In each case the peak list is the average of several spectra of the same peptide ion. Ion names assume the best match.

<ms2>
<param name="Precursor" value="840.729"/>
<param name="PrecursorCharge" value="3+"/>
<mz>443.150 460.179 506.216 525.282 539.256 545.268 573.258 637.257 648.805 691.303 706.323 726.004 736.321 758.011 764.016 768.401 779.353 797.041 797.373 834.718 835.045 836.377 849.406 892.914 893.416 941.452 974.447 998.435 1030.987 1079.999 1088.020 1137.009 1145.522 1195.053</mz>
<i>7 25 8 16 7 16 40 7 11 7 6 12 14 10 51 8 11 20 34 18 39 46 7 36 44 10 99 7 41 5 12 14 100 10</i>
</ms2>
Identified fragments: y5 at 525.282 | y7 at 768.401 | y10 2+ at 539.256 | y14 2+ at 779.353 | y15 2+ at 836.377 | y16 2+ at 892.914 | y17 2+ at 974.447 | y18 2+ at 1030.987 | y20 2+ at 1145.522 | y20 3+ at 764.016 | y21 2+ at 1195.053 | y21 3+ at 797.041 | b4 at 460.179 | b5 at 573.258 | b6 at 736.321 | b7 at 849.406 | b17 2+ at 998.435 | y20-NH3 2+ at 1137.009 | b4-NH3 at 443.150 | a5 at 545.268 | p-H2O 3+ at 834.718 | p-NH3 3+ at 835.045 | int N[Deamidated]NIY at 506.216 | y21 3+ 13C at 797.373 | y16 2+ 13C at 893.416
Hits:
1. MVN[Deamidated]NIYLNFDAFHGDKDHGGVR	0.55
2. MVNN[Deamidated]IYLNFDAFHGDKDHGGVR	0.40

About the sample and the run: Derived from Zea mays. Fragmentation was done with CID.